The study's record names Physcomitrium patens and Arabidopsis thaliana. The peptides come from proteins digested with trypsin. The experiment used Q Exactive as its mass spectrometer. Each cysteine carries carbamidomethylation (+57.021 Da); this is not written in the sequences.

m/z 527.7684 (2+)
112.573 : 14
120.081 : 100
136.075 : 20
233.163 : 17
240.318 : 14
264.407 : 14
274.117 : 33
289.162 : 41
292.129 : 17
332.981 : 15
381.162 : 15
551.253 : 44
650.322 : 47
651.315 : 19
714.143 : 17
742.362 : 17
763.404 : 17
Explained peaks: 289.162 [y2] | 551.253 [y4] | 650.322 [y5] | 763.404 [y6] | 292.129 [b3] | 274.117 [b3-H2O] | 120.081 [immonium F]
Sequence: GSFLVFDNR [high, 99%]
Mods: none
Error: -2.0 ppm
Matched intensity: 65%
Bonds covered: 4 of 8
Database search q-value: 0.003
Protein match: Dirigent protein (LOC112283835, A0A2K1KEM1)
Residues: 64-72
Observed mass: 1053.522 Da
Cleavage: one end was not made by the enzyme